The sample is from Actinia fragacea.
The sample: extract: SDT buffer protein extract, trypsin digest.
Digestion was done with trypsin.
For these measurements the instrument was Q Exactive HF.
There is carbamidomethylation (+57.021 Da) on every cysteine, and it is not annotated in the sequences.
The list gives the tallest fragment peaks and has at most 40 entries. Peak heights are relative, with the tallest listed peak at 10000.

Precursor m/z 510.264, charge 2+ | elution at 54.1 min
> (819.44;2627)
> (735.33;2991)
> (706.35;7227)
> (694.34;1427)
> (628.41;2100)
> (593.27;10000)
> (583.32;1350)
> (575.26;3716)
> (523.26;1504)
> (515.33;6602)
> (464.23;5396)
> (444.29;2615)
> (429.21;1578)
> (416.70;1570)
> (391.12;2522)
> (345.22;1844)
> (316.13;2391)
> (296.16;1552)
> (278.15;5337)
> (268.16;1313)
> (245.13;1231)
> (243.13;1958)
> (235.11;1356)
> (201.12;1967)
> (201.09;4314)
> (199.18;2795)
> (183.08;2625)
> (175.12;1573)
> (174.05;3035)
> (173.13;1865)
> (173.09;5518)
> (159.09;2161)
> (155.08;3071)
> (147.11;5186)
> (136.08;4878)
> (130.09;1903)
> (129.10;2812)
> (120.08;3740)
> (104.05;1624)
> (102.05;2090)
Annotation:
m/z 147.11: y1
m/z 278.15: y2
m/z 464.23: y3
m/z 593.27: y4
m/z 706.35: y5
m/z 819.44: y6
m/z 201.09: b2
m/z 129.10: y1-H2O
m/z 130.09: y1-NH3
m/z 575.26: y4-H2O
m/z 183.08: b2-H2O
m/z 296.16: b3-H2O
m/z 102.05: a1
m/z 173.09: a2
m/z 243.13: internal IE
m/z 316.13: internal EW
m/z 429.21: internal IEW
m/z 104.05: immonium M
m/z 159.09: immonium W
First choice: EALIEWMK
Confidence: high, 99%
Source protein: Probable protein disulfide-isomerase A4 isoform X1 (LOC116305047, A0A6P8IXX3)
Position in protein: 246-253
Measured neutral mass: 1018.513 Da
Stretches of unproven order: E1-A2